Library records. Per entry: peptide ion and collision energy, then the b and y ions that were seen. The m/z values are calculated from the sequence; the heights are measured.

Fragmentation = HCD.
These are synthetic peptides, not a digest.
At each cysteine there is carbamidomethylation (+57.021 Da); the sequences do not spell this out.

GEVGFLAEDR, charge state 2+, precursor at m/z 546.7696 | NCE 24
<peaks>
Peak: 807.400 / 100 (y7)
Peak: 603.314 / 62 (b6)
Peak: 490.230 / 61 (b5)
Peak: 187.071 / 47 (b2)
Peak: 453.738 / 39 (y8++)
Peak: 750.378 / 27 (y6)
Peak: 906.468 / 25 (y8)
Peak: 286.140 / 19 (b3)
Peak: 419.188 / 13 (y3)
Peak: 343.161 / 10 (b4)
Peak: 375.693 / 7 (y6++)
Peak: 290.146 / 6 (y2)
Peak: 175.119 / 4 (y1)
Peak: 674.351 / 2 (b7)
</peaks>

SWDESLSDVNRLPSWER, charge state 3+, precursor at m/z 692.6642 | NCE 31
<peaks>
Peak: 901.937 / 100 (y15++)
Peak: 779.902 / 33 (y13++)
Peak: 844.424 / 32 (y14++)
Peak: 274.119 / 19 (b2)
Peak: 679.844 / 19 (y11++)
Peak: 578.815 / 17 (y9++)
Peak: 736.386 / 13 (y12++)
Peak: 175.119 / 8 (y1)
Peak: 674.326 / 8 (y5)
Peak: 389.146 / 6 (b3)
Peak: 636.328 / 4 (y10++)
Peak: 787.410 / 4 (y6)
Peak: 529.281 / 3 (y8++)
Peak: 577.273 / 1 (y4)
Peak: 994.977 / 1 (y16++)
</peaks>

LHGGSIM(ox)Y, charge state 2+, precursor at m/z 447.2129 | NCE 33
<peaks>
Peak: 565.309 / 100 (b6)
Peak: 182.081 / 77 (y1)
Peak: 251.150 / 49 (b2)
Peak: 452.225 / 43 (b5)
Peak: 329.117 / 16 (y2)
Peak: 712.345 / 15 (b7)
Peak: 308.172 / 8 (b3)
Peak: 365.193 / 5 (b4)
</peaks>